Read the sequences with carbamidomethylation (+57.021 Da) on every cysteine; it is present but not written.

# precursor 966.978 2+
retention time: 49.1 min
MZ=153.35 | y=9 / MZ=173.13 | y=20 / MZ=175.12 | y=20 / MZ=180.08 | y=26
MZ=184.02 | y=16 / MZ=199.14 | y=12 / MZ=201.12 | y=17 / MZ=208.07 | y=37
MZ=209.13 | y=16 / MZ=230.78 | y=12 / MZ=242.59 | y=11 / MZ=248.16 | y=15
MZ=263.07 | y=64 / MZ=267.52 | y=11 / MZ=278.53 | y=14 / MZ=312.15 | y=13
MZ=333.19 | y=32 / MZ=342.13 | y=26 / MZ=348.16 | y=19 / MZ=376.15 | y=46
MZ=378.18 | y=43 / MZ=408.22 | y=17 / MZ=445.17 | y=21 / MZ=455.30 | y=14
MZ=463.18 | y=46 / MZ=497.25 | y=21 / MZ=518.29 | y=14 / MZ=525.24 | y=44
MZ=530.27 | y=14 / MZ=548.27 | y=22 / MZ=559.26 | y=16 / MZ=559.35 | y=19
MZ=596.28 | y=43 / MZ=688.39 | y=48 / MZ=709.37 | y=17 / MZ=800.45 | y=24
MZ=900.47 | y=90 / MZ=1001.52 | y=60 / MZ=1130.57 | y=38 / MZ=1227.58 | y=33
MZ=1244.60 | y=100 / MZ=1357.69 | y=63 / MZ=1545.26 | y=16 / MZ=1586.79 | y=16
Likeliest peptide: SLM(+15.99)DLINETPDEILGTR
Certainty: 0.99
Mods: oxidation on M3
Theoretical neutral mass: 1931.9510 Da
Share of listed intensity explained: 60%
Cleavages seen: 12 of 16
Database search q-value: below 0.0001
Source protein: Phosphohexomutase (Fjoh_0266, A5FNC2)
Residues: 62-78
Species: Flavobacterium johnsoniae
Ion assignments: a(2)+ = 173.13, y(1)+ = 175.12, b(2)+ = 201.12, int. M(+15.99)D = 263.07, y(3)+ = 333.19, int. PDE = 342.13, b(3)+ = 348.16, int. LM(+15.99)D = 376.15, b(4)-H2O+ = 445.17, b(4)+ = 463.18, y(5)+ = 559.35, y(6)+ = 688.39, y(8)+ = 900.47, y(9)+ = 1001.52, y(10)+ = 1130.57, y(11)-NH3+ = 1227.58, y(11)+ = 1244.60, y(12)+ = 1357.69

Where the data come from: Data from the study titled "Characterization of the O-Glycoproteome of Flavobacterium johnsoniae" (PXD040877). The biological source of the sample is Flavobacterium johnsoniae UW101. Recorded for this sample: strain: UW101; material: soluble fraction; extract: SDS-PAGE gel bands, trypsin digest. Digested with trypsin. The instrument used was Orbitrap Fusion Lumos.